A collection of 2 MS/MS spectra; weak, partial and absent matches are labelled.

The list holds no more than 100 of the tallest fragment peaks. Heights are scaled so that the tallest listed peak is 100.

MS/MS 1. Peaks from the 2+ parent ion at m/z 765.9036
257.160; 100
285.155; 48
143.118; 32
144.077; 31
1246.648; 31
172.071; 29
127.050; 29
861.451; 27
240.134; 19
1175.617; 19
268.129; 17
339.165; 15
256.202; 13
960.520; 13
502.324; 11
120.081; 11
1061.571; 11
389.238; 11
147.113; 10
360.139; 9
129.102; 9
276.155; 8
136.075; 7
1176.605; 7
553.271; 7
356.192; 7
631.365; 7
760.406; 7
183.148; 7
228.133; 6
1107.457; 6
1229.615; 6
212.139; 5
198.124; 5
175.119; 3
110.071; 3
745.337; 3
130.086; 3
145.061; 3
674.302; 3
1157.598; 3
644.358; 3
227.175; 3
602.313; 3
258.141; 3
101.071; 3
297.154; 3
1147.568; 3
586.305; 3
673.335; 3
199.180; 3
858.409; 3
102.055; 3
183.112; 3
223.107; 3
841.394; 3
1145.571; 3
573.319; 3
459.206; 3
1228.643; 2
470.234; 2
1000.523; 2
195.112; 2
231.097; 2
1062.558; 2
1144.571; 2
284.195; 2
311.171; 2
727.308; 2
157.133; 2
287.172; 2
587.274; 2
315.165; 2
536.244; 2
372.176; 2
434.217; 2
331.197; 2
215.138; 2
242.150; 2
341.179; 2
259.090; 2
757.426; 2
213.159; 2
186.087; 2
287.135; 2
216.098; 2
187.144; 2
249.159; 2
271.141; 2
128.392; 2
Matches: {"[+57.0215]-NLANTVTEEILEK": 0.80, "another sequence or form": 0.20}
Neutral mass: 1529.793 Da
Assignments: 147.113 -> y1, 276.155 -> y2, 389.238 -> y3, 502.324 -> y4, 631.365 -> y5, 760.406 -> y6, 861.451 -> y7, 960.520 -> y8, 1061.571 -> y9, 1175.617 -> y10, 1246.648 -> y11, 172.071 -> b1, 285.155 -> b2, 356.192 -> b3, 470.234 -> b4, 129.102 -> y1-H2O, 130.086 -> y1-NH3, 258.141 -> y2-H2O, 1157.598 -> y10-H2O, 1228.643 -> y11-H2O, 1229.615 -> y11-NH3, 268.129 -> b2-NH3, 339.165 -> b3-NH3, 553.271 -> b5-H2O, 144.077 -> a1, 257.160 -> a2, 186.087 -> int AN, 199.180 -> int IL-CO, 216.098 -> int NT, 227.175 -> int IL, 231.097 -> int TE, 259.090 -> int EE, 287.135 -> int ANT, 297.154 -> int NTV-H2O, 315.165 -> int NTV, 360.139 -> int TEE, 372.176 -> int EEI, 459.206 -> int VTEE, 102.055 -> immonium E

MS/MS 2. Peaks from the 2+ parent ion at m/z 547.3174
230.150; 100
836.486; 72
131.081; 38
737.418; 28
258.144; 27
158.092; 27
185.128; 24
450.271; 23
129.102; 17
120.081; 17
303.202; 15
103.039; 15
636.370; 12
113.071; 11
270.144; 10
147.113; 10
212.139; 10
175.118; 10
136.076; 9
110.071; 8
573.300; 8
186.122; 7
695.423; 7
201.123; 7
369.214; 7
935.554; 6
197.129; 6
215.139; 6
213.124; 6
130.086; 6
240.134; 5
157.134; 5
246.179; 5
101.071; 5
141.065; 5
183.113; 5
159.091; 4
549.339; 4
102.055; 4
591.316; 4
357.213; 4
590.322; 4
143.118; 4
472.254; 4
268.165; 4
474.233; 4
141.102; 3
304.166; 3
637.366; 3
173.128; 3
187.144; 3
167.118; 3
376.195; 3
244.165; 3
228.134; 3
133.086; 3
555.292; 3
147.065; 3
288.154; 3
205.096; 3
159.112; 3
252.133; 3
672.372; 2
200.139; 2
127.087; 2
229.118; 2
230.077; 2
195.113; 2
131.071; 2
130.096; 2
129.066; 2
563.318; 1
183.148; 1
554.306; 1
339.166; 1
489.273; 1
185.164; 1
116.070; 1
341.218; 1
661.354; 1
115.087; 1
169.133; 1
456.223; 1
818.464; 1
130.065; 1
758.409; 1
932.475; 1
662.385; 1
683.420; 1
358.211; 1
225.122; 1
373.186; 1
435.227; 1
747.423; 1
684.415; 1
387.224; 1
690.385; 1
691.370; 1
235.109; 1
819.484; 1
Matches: {"[+57.0215]-TVVTSVFGVK": 0.80, "another sequence or form": 0.20}
Neutral mass: 1092.620 Da
Assignments: 147.113 -> y1, 246.179 -> y2, 303.202 -> y3, 450.271 -> y4, 549.339 -> y5, 636.370 -> y6, 737.418 -> y7, 369.214 -> y7++, 836.486 -> y8, 935.554 -> y9, 258.144 -> b2, 357.213 -> b3, 129.102 -> y1-H2O, 130.086 -> y1-NH3, 240.134 -> b2-H2O, 131.081 -> a1, 230.150 -> a2, 173.128 -> int VT-CO, 183.113 -> int VT-H2O, 201.123 -> int VT, 205.096 -> int FG, 270.144 -> int VTS-H2O, 288.154 -> int VTS, 304.166 -> int VFG, 387.224 -> int VVTS, 120.081 -> immonium F

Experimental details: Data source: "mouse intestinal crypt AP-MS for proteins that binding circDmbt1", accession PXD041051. Origin (species): Mus musculus. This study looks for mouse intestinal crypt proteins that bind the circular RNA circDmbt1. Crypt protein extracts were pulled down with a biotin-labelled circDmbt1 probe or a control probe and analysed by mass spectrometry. Biotin-coupled circDmbt1 or control RNA probe bound to avidin magnetic beads, incubated with intestinal crypt protein extract; bound proteins eluted, silver stained and analysed by LC-MS/MS on a Q Exactive. Sample details: material: intestinal crypt protein extract; treatment: circDmbt1 RNA probe pull-down; extract: biotin RNA probe pull-down eluate. Digest: trypsin. Fragmentation by HCD; spectra measured on Q Exactive.